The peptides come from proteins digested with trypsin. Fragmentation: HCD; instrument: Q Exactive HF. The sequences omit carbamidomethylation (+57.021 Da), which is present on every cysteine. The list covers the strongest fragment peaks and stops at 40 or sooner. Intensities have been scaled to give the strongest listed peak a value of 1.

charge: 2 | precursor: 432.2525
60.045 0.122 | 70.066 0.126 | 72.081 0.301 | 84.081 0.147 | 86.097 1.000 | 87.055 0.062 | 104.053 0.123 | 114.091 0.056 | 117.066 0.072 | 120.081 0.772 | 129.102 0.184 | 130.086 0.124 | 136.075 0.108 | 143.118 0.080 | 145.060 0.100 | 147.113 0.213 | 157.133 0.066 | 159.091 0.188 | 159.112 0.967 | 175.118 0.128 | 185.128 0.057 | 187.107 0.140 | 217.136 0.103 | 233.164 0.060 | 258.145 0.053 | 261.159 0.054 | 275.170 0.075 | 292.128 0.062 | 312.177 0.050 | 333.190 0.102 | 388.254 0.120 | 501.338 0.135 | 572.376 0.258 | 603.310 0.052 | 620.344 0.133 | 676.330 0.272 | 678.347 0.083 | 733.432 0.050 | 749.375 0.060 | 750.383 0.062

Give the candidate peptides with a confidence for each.
SGFAILQK (almost certain)

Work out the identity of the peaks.
60.045 a1
84.081 imm K-NH3
86.097 imm L/I
117.066 a2
120.081 imm F
129.102 y1-H2O
130.086 y1-NH3
145.060 b2
147.113 y1
157.133 int. AI-CO
185.128 int. AI
258.145 y2-NH3
275.170 y2
292.128 b3
388.254 y3
501.338 y4
572.376 y5